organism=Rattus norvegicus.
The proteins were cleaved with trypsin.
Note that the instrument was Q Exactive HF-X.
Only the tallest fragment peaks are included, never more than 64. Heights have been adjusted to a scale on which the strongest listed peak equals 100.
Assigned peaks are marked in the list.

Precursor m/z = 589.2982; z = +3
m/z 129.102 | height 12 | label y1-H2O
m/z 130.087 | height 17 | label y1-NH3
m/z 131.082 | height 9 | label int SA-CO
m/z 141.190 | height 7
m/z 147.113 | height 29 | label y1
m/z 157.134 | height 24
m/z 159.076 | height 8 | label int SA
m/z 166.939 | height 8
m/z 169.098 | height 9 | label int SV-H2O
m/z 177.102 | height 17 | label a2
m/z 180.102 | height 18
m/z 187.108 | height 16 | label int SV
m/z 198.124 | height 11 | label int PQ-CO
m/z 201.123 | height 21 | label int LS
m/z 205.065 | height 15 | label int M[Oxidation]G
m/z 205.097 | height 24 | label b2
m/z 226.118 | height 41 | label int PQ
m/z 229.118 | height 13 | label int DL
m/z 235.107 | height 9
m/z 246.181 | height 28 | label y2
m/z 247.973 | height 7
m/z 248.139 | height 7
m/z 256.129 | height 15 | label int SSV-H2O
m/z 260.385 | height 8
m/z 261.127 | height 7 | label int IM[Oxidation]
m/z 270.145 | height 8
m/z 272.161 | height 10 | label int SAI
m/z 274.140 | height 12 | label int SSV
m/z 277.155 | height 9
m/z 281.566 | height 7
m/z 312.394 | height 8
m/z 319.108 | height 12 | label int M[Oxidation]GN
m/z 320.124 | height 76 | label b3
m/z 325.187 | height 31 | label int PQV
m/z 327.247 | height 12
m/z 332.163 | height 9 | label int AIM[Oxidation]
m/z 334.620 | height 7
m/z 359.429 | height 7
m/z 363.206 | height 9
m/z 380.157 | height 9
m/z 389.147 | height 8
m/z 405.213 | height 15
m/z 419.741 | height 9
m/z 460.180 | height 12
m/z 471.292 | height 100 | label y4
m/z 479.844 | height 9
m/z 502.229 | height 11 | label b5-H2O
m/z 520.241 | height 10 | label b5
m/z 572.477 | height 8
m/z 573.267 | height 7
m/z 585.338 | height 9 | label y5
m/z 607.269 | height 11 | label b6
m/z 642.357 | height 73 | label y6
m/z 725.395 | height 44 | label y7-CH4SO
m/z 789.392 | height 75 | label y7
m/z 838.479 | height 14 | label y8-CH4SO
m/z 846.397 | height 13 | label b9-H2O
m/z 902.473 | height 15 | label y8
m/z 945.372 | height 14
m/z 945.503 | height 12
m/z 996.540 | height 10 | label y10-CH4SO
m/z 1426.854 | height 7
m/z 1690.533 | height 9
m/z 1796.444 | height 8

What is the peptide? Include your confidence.
1) FGDLSSVSAIM[Oxidation]GNPQVK: very strong, 99%

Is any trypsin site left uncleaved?
Count: 0.